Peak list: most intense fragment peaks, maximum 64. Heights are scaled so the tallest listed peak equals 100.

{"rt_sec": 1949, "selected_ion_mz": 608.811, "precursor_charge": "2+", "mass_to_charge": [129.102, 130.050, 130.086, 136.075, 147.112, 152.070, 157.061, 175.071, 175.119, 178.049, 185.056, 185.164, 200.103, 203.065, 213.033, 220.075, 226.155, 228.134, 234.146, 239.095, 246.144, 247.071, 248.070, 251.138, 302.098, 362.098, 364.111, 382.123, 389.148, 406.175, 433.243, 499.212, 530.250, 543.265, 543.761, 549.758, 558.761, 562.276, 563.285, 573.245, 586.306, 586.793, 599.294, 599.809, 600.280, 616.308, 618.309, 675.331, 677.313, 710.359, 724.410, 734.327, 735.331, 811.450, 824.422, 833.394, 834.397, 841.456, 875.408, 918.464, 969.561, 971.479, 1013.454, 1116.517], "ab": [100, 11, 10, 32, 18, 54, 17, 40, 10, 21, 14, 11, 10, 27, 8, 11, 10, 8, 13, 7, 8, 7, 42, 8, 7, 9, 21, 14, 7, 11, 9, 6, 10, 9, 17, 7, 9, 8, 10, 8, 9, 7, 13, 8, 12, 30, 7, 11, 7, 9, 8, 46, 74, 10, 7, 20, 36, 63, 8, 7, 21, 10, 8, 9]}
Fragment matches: y2 +NL 246.144, y3 +C[Carbamidomethyl] 406.175, y5 +PI 616.308, y7 +PK 841.456, y8 +K 969.561, b2 +SC[Carbamidomethyl] 248.070, b7 811.450, b8 +C[Carbamidomethyl] 971.479, b9²⁺ +N 543.265, y2-H2O 228.134, y3-NH3 389.148, y5-NH3 599.294, y7-NH3 824.422, a2 220.075, precursor-H2O²⁺ 599.809, int PKPIC[Carbamidomethyl]N 710.359
Assignment: SC[Carbamidomethyl]KPKPIC[Carbamidomethyl]NL (99%)
PTMs: carbamidomethylation on C2 and carbamidomethylation on C8
Formula: C51H89N15O15S2
Calculated mass: 1215.6104 Da
Bonds covered: 6 of 9
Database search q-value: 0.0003
Termini: one end was not made by the enzyme
Residues the ladder does not order: S1-C2, P4-K5, P6-I7

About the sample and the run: Source organism: Cricetulus griseus. The sample: strain: CHO-K1 (monoclonal antibody producing); material: cells; medium: SFM-II; treatment: temperature shift to 31 °C. Proteolysis was carried out with trypsin. Instrument: Orbitrap Eclipse (fragmentation by HCD).